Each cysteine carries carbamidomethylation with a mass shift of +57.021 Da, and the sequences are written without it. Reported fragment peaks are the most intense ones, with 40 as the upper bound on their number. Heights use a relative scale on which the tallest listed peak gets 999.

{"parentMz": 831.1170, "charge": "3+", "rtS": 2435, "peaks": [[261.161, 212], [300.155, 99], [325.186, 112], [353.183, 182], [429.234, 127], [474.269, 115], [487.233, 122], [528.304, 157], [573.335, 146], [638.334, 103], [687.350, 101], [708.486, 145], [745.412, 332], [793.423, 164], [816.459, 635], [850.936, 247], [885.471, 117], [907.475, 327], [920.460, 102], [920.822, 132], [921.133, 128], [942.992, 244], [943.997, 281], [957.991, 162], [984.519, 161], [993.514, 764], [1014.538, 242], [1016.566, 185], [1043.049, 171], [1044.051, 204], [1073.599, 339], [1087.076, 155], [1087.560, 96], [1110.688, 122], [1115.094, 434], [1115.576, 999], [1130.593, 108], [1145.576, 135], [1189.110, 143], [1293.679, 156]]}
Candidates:
* ALDANTTVVVLTGYGSIATAVEAVR (strong)
Calculated mass: 2490.3330 Da
Intensity explained: 31%
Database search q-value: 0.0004
Taxon: Myxococcus xanthus
Order not shown by the fragments: A1-D3, A4-V9, L11-T12, G13-Y14, S16-I17, T19-A20, E22-R25
Annotation:
474.269	y4
573.335	y5
745.412	y7
816.459	y8
1016.566	y10
1073.599	y11
1293.679	y13
300.155	b3
885.471	b9
984.519	b10
528.304	y11-H2O++
638.334	y13-H2O++
353.183	b4-H2O

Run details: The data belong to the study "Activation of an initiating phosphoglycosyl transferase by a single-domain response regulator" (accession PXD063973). This sample is of Myxococcus xanthus DK 1622 origin. Experimental condition: strain: DK1622 background; material: cells. Proteins were cut into peptides with trypsin. The spectra come from Orbitrap Exploris 480, and fragmentation was by HCD.